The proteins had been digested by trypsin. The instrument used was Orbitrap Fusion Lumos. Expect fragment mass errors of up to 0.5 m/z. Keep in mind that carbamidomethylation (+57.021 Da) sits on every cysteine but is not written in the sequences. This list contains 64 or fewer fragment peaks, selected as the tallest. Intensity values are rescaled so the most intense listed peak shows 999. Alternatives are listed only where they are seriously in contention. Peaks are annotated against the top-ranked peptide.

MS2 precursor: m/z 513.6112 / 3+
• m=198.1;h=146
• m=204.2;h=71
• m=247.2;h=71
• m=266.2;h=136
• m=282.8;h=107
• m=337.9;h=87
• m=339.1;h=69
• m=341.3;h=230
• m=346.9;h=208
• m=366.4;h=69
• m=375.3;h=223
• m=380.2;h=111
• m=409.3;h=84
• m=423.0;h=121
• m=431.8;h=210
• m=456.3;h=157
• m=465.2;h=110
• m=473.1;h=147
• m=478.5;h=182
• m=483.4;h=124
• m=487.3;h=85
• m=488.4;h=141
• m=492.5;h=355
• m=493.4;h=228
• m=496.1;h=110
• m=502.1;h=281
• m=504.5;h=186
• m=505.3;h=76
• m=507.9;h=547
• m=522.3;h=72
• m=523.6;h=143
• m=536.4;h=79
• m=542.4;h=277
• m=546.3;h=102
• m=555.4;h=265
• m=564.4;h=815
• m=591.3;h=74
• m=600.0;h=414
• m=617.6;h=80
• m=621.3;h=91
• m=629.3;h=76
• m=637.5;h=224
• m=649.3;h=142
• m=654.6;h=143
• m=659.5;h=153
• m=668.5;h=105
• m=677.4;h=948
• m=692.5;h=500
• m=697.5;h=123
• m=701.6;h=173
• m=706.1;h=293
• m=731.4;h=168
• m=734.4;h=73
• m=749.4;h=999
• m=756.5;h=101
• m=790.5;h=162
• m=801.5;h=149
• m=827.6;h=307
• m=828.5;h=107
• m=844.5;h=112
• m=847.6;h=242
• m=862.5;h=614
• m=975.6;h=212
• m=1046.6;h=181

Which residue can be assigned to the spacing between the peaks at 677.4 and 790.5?
They sit 113.1 apart, and that matches leucine or isoleucine (L/I) (residue mass 113.1).

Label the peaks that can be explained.
y(2) = 204.2, b(4)^2 = 247.2, b(2) = 266.2, b(5)^2 = 282.8, y(3) = 341.3, y(6)^2 = 346.9, y(7)-18^2 = 366.4, y(7)^2 = 375.3, b(3) = 380.2, y(8)^2 = 431.8, y(4) = 456.3, y(9)^2 = 488.4, precursor-18^3 = 507.9, a(5) = 536.4, b(10)^2 = 542.4, b(5)-18 = 546.3, y(5) = 555.4, b(5) = 564.4, b(11)^2 = 600.0, y(12)^2 = 637.5, b(6)-18 or b(12)-18^2 = 659.5, b(12)^2 = 668.5, b(6) = 677.4, y(6) = 692.5, y(13)^2 = 701.6, y(7) = 749.4, b(7) = 790.5, b(8) = 847.6, y(8) = 862.5, y(9) = 975.6, y(10) = 1046.6

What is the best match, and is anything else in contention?
HQNLAIIGHVDHGK (prob. 99%)